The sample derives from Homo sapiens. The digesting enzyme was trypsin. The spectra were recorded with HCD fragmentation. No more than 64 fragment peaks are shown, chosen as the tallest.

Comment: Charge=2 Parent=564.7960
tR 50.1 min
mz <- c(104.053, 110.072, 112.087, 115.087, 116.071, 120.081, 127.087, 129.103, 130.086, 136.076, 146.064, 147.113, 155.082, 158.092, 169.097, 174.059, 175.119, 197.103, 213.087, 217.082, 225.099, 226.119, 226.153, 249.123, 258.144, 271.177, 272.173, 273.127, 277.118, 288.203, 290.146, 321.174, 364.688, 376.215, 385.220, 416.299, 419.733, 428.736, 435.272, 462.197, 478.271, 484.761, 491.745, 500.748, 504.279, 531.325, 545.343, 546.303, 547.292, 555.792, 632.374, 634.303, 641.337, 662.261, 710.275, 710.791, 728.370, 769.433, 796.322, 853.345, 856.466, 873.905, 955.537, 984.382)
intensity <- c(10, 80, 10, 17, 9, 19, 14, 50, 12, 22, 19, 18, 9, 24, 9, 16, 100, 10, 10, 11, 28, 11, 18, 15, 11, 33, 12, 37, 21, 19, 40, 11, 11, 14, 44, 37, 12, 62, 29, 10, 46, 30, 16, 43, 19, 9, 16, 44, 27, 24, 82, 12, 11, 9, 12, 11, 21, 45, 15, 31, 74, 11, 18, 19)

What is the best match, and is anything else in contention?
(ac)-MVSHSELRK - very high

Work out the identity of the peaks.
104.053 immonium M
110.072 immonium H
112.087 immonium R-17
129.103 y1-18
130.086 y1-17
146.064 a1
147.113 y1
174.059 b1
197.103 int(SH-28)
217.082 int(SE)
225.099 int(SH)
273.127 b2
376.215 y6-18^2
385.220 y6^2
416.299 y3
419.733 y7-18^2
428.736 y7^2
478.271 y8^2
491.745 b8^2
545.343 y4
555.792 parent-18^2
632.374 y5
769.433 y6
856.466 y7
955.537 y8

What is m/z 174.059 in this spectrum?
At m/z 174.059: b1, corresponding to the first residue (M), charge 1+.